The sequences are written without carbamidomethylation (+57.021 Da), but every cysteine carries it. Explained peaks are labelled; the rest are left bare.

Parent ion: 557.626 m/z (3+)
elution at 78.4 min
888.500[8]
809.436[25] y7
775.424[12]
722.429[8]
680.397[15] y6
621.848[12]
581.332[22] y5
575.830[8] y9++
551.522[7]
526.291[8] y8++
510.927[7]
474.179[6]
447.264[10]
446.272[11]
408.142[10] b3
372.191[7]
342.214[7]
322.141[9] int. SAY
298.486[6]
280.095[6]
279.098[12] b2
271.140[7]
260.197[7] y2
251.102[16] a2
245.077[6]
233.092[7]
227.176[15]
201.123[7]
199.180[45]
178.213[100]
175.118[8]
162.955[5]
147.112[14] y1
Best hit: YDEIVK(+114.04)EVSAYIK
Confidence in the match: 99%
PTMs: a diglycine remnant of ubiquitin on K6 | Calculated mass: 1669.8563 Da | Cleavages seen: 9 of 12 | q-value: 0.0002 | Protein: Elongation factor 1-alpha 2 (EEF1A2, Q05639) | Protein positions: 167-179 | Observed mass: 1669.856 Da | Stretches of unproven order: Y1-D2, S9-Y11

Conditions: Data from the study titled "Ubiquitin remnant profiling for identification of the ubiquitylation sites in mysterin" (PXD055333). Species of origin: Homo sapiens. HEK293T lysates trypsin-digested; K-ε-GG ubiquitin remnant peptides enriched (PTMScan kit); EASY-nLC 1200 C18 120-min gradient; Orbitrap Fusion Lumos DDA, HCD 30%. Conditions of this sample: strain: HEK293T; material: cells; genotype: mysterin RING finger mutant (H4014N) overexpression; extract: K-ε-GG ubiquitin remnant peptide enrichment. The peptides result from digestion with trypsin. Peptides were fragmented with HCD and the spectra were recorded on Orbitrap Fusion Lumos.